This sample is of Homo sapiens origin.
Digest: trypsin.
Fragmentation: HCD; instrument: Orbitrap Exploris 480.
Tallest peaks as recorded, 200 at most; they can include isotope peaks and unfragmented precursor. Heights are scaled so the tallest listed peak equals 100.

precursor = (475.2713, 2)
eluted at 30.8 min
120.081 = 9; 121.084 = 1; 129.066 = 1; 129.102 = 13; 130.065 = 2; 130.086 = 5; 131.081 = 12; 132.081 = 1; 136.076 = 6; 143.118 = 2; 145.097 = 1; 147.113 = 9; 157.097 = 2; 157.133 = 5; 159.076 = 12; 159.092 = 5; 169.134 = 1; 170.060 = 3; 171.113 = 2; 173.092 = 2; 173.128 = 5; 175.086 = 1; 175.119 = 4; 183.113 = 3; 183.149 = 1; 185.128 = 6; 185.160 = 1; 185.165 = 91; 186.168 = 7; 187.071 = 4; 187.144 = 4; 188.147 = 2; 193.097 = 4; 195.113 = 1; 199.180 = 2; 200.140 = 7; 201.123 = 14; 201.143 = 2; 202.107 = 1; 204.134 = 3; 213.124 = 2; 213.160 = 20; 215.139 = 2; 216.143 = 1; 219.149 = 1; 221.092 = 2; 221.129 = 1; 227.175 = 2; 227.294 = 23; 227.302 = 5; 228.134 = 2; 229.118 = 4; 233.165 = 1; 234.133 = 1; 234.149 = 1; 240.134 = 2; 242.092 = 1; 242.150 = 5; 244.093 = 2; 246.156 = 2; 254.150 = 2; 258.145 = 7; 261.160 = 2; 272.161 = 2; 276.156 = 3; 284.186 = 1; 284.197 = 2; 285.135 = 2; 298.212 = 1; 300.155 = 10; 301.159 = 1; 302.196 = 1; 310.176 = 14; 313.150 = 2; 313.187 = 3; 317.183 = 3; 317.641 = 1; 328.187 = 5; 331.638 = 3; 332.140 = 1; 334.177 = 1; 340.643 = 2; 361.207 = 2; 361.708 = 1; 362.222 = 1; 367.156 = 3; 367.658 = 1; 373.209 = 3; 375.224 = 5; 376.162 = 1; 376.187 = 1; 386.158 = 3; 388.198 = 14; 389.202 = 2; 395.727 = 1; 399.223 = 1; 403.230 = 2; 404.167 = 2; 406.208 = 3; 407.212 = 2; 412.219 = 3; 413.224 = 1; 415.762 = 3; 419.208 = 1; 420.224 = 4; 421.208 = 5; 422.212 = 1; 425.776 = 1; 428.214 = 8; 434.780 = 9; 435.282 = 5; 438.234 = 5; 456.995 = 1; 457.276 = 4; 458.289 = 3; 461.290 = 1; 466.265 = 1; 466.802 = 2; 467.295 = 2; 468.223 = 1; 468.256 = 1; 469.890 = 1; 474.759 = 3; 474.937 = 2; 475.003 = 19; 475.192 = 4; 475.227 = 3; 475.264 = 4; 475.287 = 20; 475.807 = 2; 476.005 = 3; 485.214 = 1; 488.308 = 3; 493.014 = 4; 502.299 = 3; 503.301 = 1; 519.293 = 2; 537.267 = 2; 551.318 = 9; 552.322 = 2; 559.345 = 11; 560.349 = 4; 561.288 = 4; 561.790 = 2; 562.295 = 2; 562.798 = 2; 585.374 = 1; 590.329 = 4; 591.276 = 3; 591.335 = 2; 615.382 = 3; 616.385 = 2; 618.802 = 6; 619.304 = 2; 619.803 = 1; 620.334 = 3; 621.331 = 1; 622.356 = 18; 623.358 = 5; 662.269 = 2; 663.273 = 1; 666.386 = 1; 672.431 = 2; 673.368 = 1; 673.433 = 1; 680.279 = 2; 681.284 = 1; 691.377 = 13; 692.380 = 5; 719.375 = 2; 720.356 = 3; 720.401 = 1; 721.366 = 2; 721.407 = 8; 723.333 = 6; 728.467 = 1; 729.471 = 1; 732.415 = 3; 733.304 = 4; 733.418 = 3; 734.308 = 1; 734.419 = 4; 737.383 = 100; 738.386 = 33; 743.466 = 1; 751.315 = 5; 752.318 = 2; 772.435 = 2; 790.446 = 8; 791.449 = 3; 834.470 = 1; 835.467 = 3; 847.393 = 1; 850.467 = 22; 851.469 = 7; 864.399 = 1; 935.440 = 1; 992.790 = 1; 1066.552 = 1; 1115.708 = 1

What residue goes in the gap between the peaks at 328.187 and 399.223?
For a gap of 71.036, the match is alanine (A), with residue mass 71.037.

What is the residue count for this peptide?
Number of residues: 8.

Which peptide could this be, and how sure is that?
VIDALQYK (confident, 99%)

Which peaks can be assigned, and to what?
147.11,y1
310.18,y2
438.23,y3
551.32,y4
622.36,y5
737.38,y6
850.47,y7
213.16,b2
328.19,b3
399.22,b4
129.10,y1-H2O
130.09,y1-NH3
420.22,y3-H2O
421.21,y3-NH3
719.38,y6-H2O
720.36,y6-NH3
185.17,a2
466.27,precursor-H2O^2+
157.13,int AL-CO
159.08,int DA-CO
185.13,int AL
187.07,int DA
201.12,int ID-CO
229.12,int ID
242.15,int LQ
300.16,int IDA
313.19,int ALQ
428.21,int DALQ
136.08,imm Y
186.17,a2 isotope
301.16,int IDA isotope
422.21,y3-NH3 isotope
552.32,y4 isotope
623.36,y5 isotope
721.37,y6-NH3 isotope
738.39,y6 isotope
851.47,y7 isotope